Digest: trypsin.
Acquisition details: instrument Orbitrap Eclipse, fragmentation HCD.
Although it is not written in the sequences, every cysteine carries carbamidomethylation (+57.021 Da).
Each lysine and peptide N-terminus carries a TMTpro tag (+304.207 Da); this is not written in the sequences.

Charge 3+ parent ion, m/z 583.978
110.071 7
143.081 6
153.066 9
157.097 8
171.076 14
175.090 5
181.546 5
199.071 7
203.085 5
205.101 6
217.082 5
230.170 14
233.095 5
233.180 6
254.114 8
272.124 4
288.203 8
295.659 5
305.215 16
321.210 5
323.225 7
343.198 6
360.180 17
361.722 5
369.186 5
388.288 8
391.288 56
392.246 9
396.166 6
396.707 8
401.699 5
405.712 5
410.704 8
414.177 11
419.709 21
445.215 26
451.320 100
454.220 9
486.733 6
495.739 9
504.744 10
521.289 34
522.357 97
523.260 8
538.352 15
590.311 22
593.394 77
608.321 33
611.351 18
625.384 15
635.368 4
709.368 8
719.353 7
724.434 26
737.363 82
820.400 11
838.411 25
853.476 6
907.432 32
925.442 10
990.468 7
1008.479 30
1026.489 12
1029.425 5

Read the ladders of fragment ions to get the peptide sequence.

Since the precursor at m/z 583.978 has charge 3+, its neutral mass is 1748.912 Da.

y series (read from the C-terminus; start 19.018, water plus a proton):
y1 451.320: +432.302 = K(+304.21)
y2 522.357: +71.037 = A
y3 593.394: +71.037 = A
y4 724.434: +131.040 = M
Subtract the last y ion from the whole peptide (MH+): 1025.49 = a gap, left open

Stepping through the b ions from the N-terminus, beginning from a proton (1.007):
b1 392.246: +391.239 = S with the terminal +304.21
b2 521.289: +129.043 = E
b3 608.321: +87.032 = S
b4 737.363: +129.042 = E
b5 838.411: +101.048 = T
b6 925.442: +87.031 = S
b7 1026.489: +101.047 = T

The matched peptide is SESETSTMAAK, calculated mass 1748.911 Da.

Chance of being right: 99%
Annotated peaks:
mz,ion
451.320,y1
522.357,y2
593.394,y3
724.434,y4
392.246,b1
521.289,b2
608.321,b3
737.363,b4
838.411,b5
925.442,b6
1026.489,b7
590.311,b3-H2O
719.353,b4-H2O
820.400,b5-H2O
907.432,b6-H2O
1008.479,b7-H2O
709.368,a4
143.081,int(AA)
175.090,int(MA-CO)
199.071,int(ES-H2O)
203.085,int(MA)
205.101,int(TM-CO)
217.082,int(ES)
233.095,int(TM)
305.215,cleaved tag